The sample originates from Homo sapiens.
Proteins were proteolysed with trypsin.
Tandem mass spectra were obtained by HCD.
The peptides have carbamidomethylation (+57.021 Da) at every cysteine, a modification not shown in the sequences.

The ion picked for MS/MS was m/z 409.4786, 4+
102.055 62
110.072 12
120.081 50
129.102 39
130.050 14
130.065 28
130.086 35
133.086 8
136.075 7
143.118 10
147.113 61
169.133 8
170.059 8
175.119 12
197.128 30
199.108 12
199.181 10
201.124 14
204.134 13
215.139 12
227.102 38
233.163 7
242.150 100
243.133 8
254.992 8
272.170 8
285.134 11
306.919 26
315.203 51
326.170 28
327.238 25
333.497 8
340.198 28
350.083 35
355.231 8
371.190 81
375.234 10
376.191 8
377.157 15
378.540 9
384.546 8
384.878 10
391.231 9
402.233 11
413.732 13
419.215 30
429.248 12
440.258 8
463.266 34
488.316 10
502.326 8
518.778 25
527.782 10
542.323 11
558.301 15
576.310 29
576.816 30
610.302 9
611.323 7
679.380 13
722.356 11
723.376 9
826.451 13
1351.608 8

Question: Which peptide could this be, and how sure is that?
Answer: AGLLEPEVFHLNPAK (confident, 99%)

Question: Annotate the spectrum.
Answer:
102.055,imm E
110.072,imm H
120.081,imm F
129.102,y1-H2O
130.086,y1-NH3
147.113,y1
199.108,int. EP-CO
201.124,y2-NH3
215.139,int. LE-CO
227.102,int. EP
242.150,b3
243.133,int. LE
285.134,int. FH
315.203,y3
326.170,int. PEV
327.238,a4
340.198,y6²⁺
355.231,b4
384.546,y10³⁺
384.878,y10³⁺+i
413.732,y7²⁺
429.248,y4
463.266,y8²⁺
518.778,y9-H2O²⁺
527.782,y9²⁺
542.323,y5
576.310,y10²⁺
576.816,y10²⁺+i
610.302,int. PEVFH
679.380,y6
826.451,y7

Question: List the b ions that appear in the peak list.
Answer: b3 and b4.

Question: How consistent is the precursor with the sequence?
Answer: m/z (calc) = 409.4780; error = +1.5 ppm.

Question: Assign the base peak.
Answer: It is b3 at m/z 242.150: the first 3 residues (AGL), charge 1+.